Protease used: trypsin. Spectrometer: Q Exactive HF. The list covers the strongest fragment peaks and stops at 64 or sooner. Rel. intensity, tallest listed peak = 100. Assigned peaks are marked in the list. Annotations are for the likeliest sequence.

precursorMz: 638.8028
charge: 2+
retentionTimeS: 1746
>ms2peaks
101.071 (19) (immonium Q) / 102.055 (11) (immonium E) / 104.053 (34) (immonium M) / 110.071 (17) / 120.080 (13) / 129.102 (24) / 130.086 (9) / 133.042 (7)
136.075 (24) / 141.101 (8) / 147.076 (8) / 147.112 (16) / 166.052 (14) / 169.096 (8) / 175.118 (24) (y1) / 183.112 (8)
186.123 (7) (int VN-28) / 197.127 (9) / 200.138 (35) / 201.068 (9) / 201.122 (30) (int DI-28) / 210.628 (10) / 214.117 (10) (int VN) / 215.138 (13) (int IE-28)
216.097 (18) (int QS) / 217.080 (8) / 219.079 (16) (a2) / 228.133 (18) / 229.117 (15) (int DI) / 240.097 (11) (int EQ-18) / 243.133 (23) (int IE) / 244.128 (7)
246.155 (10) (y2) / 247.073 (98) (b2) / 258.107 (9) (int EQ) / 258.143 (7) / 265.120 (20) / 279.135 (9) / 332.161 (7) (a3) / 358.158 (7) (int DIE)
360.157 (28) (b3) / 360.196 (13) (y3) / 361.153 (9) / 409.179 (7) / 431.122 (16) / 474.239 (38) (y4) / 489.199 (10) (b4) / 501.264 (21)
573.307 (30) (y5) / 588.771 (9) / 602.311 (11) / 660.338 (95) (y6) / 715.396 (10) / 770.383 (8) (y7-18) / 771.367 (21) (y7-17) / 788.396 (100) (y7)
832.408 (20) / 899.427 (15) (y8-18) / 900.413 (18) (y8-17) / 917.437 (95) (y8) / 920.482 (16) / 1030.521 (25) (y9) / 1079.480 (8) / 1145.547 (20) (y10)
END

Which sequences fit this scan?
* MDIEQSVNNAR - 99%

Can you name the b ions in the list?
b2, b3 and b4.

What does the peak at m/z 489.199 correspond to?
That's b4 at m/z 489.199, in other words the first 4 residues (MDIE), charge 1+.